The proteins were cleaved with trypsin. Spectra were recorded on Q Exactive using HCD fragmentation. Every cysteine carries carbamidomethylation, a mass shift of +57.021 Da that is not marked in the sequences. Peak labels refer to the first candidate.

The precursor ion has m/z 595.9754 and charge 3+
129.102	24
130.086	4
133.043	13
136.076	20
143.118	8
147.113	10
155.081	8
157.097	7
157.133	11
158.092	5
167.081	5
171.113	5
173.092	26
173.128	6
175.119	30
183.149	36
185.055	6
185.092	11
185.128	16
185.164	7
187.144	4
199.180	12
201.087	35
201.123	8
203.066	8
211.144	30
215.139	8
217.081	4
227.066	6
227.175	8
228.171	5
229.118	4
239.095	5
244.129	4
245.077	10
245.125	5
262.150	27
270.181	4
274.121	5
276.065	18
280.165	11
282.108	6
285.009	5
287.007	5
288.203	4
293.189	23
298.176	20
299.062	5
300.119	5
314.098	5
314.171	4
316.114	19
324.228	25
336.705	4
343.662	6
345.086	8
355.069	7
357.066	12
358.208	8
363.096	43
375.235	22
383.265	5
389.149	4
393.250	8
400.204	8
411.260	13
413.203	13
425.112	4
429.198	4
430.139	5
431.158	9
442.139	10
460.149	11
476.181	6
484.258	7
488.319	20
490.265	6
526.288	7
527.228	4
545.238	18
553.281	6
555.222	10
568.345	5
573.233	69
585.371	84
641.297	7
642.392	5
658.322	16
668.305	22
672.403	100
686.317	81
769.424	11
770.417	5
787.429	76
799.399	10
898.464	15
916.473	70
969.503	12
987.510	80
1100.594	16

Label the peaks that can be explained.
133.04 a(1), 157.10 internal SP-CO, 157.13 internal IA-CO, 158.09 y(1)-NH3, 167.08 internal SP-H2O, 173.09 internal AE-CO, 173.13 internal LS-CO, 175.12 y(1), 183.15 internal PI-CO, 185.06 internal DS-H2O, 185.09 internal SP, 185.13 internal IA, 199.18 internal IL-CO, 201.09 internal AE, 201.12 internal LS, 203.07 internal DS, 211.14 internal PI, 217.08 internal ED-CO, 227.07 internal ED-H2O, 227.18 internal IL, 245.08 internal ED, 245.13 y(2)-NH3, 262.15 y(2), 276.07 b(2), 280.17 internal SPI-H2O, 282.11 internal DSP-H2O, 293.19 y(5)++, 298.18 internal SPI, 300.12 internal DSP, 314.17 internal IAE, 316.11 internal AED, 324.23 internal PIL, 336.71 y(6)++, 345.09 b(3)-H2O, 358.21 y(3)-NH3, 363.10 b(3), 375.24 y(3), 411.26 internal SPIL, 413.20 internal DSPI, 429.20 internal IAED, 442.14 b(4)-H2O, 460.15 b(4), 488.32 y(4), 545.24 a(5), 555.22 b(5)-H2O, 568.35 y(5)-NH3, 573.23 b(5), 585.37 y(5), 658.32 a(6), 668.31 b(6)-H2O, 672.40 y(6), 686.32 b(6), 769.42 y(7)-H2O, 787.43 y(7), 799.40 b(7), 898.46 y(8)-H2O, 916.47 y(8), 969.50 y(9)-H2O, 987.51 y(9), 1100.59 y(10)

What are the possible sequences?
{"CDSPILIAEDSPLLSR": 0.99}

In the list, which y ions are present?
y1, y2, y3, y4, y5, y6, y7, y8, y9 and y10.

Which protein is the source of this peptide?
Stage 0 sporulation protein A homolog (cheV, C7G6V9), residues 170 to 185.

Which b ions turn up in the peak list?
b2, b3, b4, b5, b6 and b7.